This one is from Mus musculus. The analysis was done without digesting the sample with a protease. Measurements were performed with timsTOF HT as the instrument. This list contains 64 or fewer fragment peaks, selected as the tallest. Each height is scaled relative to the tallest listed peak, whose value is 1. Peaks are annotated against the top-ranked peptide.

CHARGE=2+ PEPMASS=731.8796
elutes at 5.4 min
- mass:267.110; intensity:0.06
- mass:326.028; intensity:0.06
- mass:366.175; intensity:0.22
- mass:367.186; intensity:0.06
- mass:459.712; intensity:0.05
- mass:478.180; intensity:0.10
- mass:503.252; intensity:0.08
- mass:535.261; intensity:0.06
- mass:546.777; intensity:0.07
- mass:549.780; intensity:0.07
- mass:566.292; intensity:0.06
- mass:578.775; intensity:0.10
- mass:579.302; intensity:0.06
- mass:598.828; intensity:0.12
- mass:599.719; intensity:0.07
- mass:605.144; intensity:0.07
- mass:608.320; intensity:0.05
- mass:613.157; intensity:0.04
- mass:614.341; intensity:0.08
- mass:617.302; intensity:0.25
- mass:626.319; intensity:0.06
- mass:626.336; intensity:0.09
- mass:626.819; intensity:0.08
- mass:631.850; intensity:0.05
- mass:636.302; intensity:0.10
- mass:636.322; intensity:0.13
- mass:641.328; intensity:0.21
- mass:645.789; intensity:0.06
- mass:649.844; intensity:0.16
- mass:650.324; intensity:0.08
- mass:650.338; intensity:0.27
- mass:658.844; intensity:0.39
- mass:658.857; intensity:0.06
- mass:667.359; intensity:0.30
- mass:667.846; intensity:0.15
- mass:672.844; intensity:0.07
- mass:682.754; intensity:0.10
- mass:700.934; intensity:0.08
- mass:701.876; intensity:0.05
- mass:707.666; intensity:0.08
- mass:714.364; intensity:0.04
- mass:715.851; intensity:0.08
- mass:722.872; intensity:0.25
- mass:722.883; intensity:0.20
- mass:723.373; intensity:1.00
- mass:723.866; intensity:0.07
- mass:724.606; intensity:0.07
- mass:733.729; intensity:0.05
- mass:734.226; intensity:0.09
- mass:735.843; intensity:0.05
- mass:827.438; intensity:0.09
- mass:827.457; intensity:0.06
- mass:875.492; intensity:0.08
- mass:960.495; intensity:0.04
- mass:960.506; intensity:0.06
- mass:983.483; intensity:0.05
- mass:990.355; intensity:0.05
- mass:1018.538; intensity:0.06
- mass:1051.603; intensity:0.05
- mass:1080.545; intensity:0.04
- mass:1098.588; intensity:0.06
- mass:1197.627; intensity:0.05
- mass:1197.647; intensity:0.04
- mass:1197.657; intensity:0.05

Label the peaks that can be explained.
y5+ 503.25, y6+ +N 617.30, y8+ +PI 827.44, y11++ +VNR 598.83, y12++ +H 667.36, b2+ +EH 267.11, b3+ +V 366.18, b5+ +NR 636.32, b6++ +P 367.19, b8+ +IN 960.51, b10++ +GN 566.29, b12++ +GK 658.84, y10-NH3+ 1080.55, b12-H2O++ 649.84, b12-NH3++ 650.34, precursor-H2O++ 722.87, precursor-NH3++ 723.37

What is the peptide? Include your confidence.
- EHVNRPINGNGKQ: very high, 99%

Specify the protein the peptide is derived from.
Glutathione S-transferase P 2 (Gstp2, P46425), residues 198 to 210 (not unique: other genes encoding it, 1).